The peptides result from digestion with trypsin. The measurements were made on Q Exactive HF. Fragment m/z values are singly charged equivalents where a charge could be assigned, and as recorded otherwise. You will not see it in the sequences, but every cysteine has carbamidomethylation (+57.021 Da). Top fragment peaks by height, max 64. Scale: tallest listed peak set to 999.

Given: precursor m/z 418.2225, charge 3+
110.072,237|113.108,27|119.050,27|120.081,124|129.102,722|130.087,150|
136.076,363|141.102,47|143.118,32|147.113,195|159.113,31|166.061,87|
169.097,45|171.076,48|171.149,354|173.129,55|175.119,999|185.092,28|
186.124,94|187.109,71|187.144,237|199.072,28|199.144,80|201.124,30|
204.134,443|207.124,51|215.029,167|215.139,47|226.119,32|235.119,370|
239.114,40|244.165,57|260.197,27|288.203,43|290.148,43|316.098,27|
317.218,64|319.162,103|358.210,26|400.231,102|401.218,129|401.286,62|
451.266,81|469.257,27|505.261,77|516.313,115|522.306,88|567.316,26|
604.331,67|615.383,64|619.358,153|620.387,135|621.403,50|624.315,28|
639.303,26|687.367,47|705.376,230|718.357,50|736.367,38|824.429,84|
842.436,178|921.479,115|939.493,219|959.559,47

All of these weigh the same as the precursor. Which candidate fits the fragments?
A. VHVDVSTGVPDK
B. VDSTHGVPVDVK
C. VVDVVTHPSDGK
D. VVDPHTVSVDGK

Answer: D
Counting the matched b and y ions gives 2 for A, 1 for B, 5 for C and 9 for D.

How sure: very high
Matched peaks: [(110.072, "Imm-H"), (129.102, "y(1)-H2O"), (130.087, "y(1)-NH3"), (147.113, "y(1)"), (171.149, "a(2)"), (186.124, "y(2)-H2O"), (187.109, "y(2)-NH3"), (199.144, "b(2)"), (204.134, "y(2)"), (319.162, "y(3)"), (505.261, "y(5)"), (604.331, "y(6)"), (687.367, "y(7)-H2O"), (705.376, "y(7)"), (824.429, "y(8)-H2O"), (842.436, "y(8)"), (921.479, "y(9)-H2O"), (939.493, "y(9)")]